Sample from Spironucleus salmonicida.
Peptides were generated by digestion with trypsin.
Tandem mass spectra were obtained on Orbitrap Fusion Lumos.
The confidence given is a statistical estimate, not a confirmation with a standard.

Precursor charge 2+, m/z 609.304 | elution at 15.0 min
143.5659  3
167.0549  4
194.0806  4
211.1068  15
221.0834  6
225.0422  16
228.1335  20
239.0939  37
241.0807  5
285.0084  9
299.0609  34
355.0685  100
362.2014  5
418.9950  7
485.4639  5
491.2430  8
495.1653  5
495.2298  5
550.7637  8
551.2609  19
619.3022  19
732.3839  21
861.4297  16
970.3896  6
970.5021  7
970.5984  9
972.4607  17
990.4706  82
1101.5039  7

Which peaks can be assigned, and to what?
y3 +NTK (362.2014), y4 +E (491.2430), y5 +Q (619.3022), y6 +L (732.3839), y7 +E (861.4297), y8 +E (990.4706), b2 +VQ (228.1335), y8-H2O (972.4607), y9-NH3 (1101.5039), y9-H2O^2 (550.7637), y9-NH3^2 (551.2609), b2-NH3 (211.1068)

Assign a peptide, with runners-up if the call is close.
- VQEELQENTK (prob. 99%)

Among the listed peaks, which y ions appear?
y3, y4, y5, y6, y7 and y8.

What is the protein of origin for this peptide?
Uncharacterized protein (SS50377_10465, V6LXH2), residues 333 to 342.